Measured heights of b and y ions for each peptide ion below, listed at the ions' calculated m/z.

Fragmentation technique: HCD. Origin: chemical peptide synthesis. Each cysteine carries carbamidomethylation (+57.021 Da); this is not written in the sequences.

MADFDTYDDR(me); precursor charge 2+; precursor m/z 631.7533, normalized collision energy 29
1060.422 | 100 (y8)
798.326 | 79 (y6)
683.299 | 57 (y5)
318.112 | 55 (b3)
945.395 | 53 (y7)
1131.459 | 48 (y9)
203.085 | 38 (b2)
304.162 | 25 (y2)
582.252 | 25 (y4)
189.135 | 14 (y1)
419.188 | 10 (y3)
580.207 | 5 (b5)
465.180 | 3 (b4)
473.201 | 3 (y7^2)
681.255 | 2 (b6)
566.233 | 1 (y9^2)

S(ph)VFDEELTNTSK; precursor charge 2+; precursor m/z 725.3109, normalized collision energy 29
1036.479 | 100 (y9)
1183.548 | 61 (y10)
921.452 | 54 (y8)
550.283 | 50 (y5)
792.410 | 48 (y7)
663.367 | 46 (y6)
449.235 | 25 (y4)
592.278 | 16 (y10^2)
147.113 | 15 (y1)
267.074 | 15 (b2)
234.145 | 14 (y2)
335.193 | 13 (y3)
414.142 | 9 (b3)

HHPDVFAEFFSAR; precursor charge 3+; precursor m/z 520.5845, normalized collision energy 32
627.325 | 100 (y5)
480.257 | 94 (y4)
275.125 | 87 (b2)
586.273 | 85 (b5)
756.367 | 69 (y6)
827.405 | 54 (y7)
333.188 | 52 (y3)
733.342 | 46 (b6)
933.421 | 28 (b8)
487.205 | 25 (b4)
804.379 | 25 (b7)
175.119 | 21 (y1)
367.174 | 19 (b6^2)
244.106 | 18 (b4^2)
402.693 | 16 (b7^2)
293.640 | 13 (b5^2)
974.473 | 9 (y8)
246.156 | 8 (y2)
467.214 | 6 (b8^2)
314.166 | 5 (y5^2)
1080.490 | 5 (b9)
240.632 | 2 (y4^2)
643.314 | 2 (y11^2)

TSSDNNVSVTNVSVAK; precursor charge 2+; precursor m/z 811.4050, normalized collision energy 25
904.510 | 100 (y9)
718.409 | 31 (y7)
718.300 | 20 (b7)
404.250 | 19 (y4)
1003.578 | 19 (y10)
817.478 | 15 (y8)
218.150 | 11 (y2)
1117.621 | 9 (y11)
617.362 | 8 (y6)
619.232 | 7 (b6)
717.365 | 6 (y14^2)
1231.664 | 5 (y12)
147.113 | 4 (y1)
189.087 | 4 (b2)
317.218 | 4 (y3)
391.146 | 4 (b4)
503.319 | 4 (y5)
505.189 | 4 (b5)
1218.560 | 3 (b12)
1346.691 | 3 (y13)
1433.723 | 3 (y14)
805.332 | 2 (b8)
760.881 | 1 (y15^2)

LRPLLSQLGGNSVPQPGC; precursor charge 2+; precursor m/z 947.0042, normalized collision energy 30
333.123 | 100 (y3)
558.234 | 37 (y5)
1335.774 | 36 (b13)
1560.886 | 14 (b15)
236.070 | 8 (y2)
179.048 | 6 (y1)
270.192 | 3 (b2)
1236.706 | 3 (b12)
593.413 | 2 (b5)
618.857 | 2 (b12^2)
657.302 | 2 (y6)
921.588 | 2 (b8)
461.181 | 1 (y4)
808.504 | 1 (b7)

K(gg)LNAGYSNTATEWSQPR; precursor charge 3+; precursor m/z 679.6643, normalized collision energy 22
903.432 | 100 (y7)
673.342 | 87 (y5)
272.172 | 55 (y2)
487.262 | 54 (y4)
802.384 | 45 (y6)
532.262 | 41 (b9^2)
974.469 | 33 (y8)
400.230 | 24 (y3)
761.394 | 18 (b6)
1134.554 | 16 (b10)
618.304 | 13 (b11^2)
848.426 | 13 (b7)
962.469 | 13 (b8)
452.220 | 12 (y7^2)
682.826 | 12 (b12^2)
567.781 | 11 (b10^2)
775.865 | 10 (b13^2)
1063.517 | 10 (b9)
1364.644 | 10 (b12)
337.174 | 9 (y5^2)
356.229 | 9 (b2)
541.309 | 7 (b4)
598.331 | 7 (b5)
1075.517 | 7 (y9)
819.381 | 6 (b14^2)
470.272 | 5 (b3)
883.411 | 5 (b15^2)
1235.601 | 5 (b11)
401.696 | 4 (y6^2)
481.738 | 4 (b8^2)
538.262 | 4 (y9^2)
784.360 | 4 (y14^2)
595.283 | 3 (y10^2)
1189.560 | 3 (y10)
424.717 | 2 (b7^2)
487.738 | 2 (y8^2)
638.799 | 2 (y11^2)
748.842 | 2 (y13^2)

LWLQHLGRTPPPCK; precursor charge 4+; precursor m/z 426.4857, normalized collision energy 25
530.617 | 100 (y13^3)
468.591 | 78 (y12^3)
581.811 | 50 (y10^2)
553.317 | 28 (b9^2)
645.840 | 28 (y11^2)
300.171 | 18 (b2)
513.282 | 15 (y9^2)
702.382 | 13 (y12^2)
456.740 | 12 (y8^2)
388.210 | 10 (y10^3)
147.113 | 9 (y1)
598.302 | 6 (y5)
501.249 | 5 (y4)
404.196 | 4 (y3)
430.896 | 4 (y11^3)
307.143 | 2 (y2)
428.229 | 2 (y7^2)
678.372 | 2 (b5)
699.349 | 2 (y6)
912.472 | 2 (y8)
299.655 | 1 (y5^2)
339.690 | 1 (b5^2)